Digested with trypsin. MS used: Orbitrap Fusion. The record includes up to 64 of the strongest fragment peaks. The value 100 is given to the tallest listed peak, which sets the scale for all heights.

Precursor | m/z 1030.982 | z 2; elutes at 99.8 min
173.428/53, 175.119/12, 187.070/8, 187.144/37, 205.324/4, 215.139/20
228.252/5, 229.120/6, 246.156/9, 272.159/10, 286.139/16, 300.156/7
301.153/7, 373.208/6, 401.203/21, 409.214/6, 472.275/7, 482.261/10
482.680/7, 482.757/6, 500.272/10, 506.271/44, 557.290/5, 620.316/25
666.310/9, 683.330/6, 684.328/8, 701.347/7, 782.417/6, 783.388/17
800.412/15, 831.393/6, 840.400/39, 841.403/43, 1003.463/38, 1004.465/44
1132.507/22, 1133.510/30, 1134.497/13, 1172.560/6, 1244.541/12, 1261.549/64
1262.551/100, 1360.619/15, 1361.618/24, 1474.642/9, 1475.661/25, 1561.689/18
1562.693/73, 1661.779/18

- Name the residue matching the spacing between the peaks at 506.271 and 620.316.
  For a gap of 114.045, the match is asparagine (N), with residue mass 114.043.

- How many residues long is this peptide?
  Number of residues: 18.

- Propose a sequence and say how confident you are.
    TLGEVSNVEEYGYNPYAR | 99%

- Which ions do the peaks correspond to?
  175.119 = y1; 187.070 = int. GE; 187.144 = a2; 215.139 = b2; 229.120 = int. EV; 246.156 = y2; 272.159 = b3; 286.139 = int. GEV; 300.156 = int. LGE; 301.153 = int. VSN; 373.208 = a4; 401.203 = b4; 472.275 = a5; 482.261 = b5-H2O; 500.272 = b5; 506.271 = y4; 620.316 = y5; 683.330 = b7-H2O; 701.347 = b7; 800.412 = b8; 840.400 = y7; 1003.463 = y8; 1004.465 = y8 13C; 1132.507 = y9; 1133.510 = y9 13C; 1261.549 = y10; 1360.619 = y11; 1361.618 = y11 13C; 1561.689 = y13

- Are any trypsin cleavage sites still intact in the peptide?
  Missed cleavages: none.

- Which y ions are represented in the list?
  y1, y2, y4, y5, y7, y8, y9, y10, y11 and y13.

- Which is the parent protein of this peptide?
  DUF541 domain-containing protein (CLOSTASPAR_04201, C0D4K7, [Clostridium] asparagiforme), residues 202 to 219.